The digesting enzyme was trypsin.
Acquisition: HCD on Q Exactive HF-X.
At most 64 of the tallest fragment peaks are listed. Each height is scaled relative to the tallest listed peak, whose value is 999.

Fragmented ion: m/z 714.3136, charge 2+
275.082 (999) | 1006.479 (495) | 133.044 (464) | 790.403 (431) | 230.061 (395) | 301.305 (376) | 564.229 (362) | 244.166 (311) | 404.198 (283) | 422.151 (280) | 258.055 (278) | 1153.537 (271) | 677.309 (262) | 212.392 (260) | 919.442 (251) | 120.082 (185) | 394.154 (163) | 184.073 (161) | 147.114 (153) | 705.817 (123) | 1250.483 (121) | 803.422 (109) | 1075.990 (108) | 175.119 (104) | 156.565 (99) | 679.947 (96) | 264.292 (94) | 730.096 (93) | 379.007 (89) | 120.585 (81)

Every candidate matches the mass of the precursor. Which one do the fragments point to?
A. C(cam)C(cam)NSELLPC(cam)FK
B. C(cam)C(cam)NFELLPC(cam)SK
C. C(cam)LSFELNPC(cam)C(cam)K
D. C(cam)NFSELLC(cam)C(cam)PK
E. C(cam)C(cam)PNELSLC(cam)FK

Final answer: D, C(cam)NFSELLC(cam)C(cam)PK. Counting the matched b and y ions gives 1 for A, 1 for B, 2 for C, 11 for D and 1 for E.

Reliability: 99%
Fragment annotation: immonium F 120.082, a1 133.044, y1 147.114, y2 244.166, b2-NH3 258.055, b2 275.082, a3 394.154, y3 404.198, b3 422.151, y4 564.229, y5 677.309, y6 790.403, y7 919.442, y8 1006.479, y9 1153.537